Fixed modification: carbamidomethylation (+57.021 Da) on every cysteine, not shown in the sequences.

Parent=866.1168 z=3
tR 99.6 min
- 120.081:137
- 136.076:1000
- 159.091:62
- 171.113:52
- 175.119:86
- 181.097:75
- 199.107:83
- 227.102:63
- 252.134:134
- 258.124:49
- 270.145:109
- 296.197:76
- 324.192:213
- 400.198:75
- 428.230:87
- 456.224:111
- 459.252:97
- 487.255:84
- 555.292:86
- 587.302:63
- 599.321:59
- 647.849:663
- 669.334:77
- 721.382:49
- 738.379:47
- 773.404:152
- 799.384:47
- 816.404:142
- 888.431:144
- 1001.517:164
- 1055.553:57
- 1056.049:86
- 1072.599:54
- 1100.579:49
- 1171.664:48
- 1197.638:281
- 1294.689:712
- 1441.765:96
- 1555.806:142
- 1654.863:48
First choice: [Gln->pyro-Glu]-QLVYPTAWVNFPPVLDSVQFHR
Probability: 99%
Could also be: n/a
Modifications: cyclisation to pyroglutamate on the N-terminus | Chemical formula: C125H178N30O31 | Share of listed intensity explained: 91% | Source protein: Biotinidase (A0A8C4ELY3) | Position in protein: 256-277 | Measured neutral mass: 2595.329 Da | Stretches of unproven order: Q1-V3, P5-W8, S17-V18, Q19-H21
Matched peaks: imm(F) at 120.081, imm(Y) at 136.076, imm(W) at 159.091, int(PT-CO) at 171.113, y1 at 175.119, int(PT-H2O) at 181.097, int(PT) at 199.107, int(PTA-H2O) at 252.134, int(AW) at 258.124, int(PTA) at 270.145, a3 at 296.197, b3 at 324.192, int(WVN) at 400.198, int(PTAW) at 456.224, b4 at 487.255, int(PTAWV) at 555.292, y4 at 587.302, y10++ at 599.321, y11++ at 647.849, int(PTAWVN) at 669.334, y12++ at 721.382, b7-H2O at 738.379, y6 at 773.404, y7 at 888.431, y8 at 1001.517, y18++ at 1055.553, y18++ isotope at 1056.049, y9 at 1100.579, y10 at 1197.638, y11 at 1294.689, y12 at 1441.765, y13 at 1555.806, y14 at 1654.863

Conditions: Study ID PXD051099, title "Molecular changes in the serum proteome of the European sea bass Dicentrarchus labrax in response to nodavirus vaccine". The sample derives from Dicentrarchus labrax. Sample details: material: blood serum. Proteins were proteolysed with trypsin. Instrument | Orbitrap Exploris 480.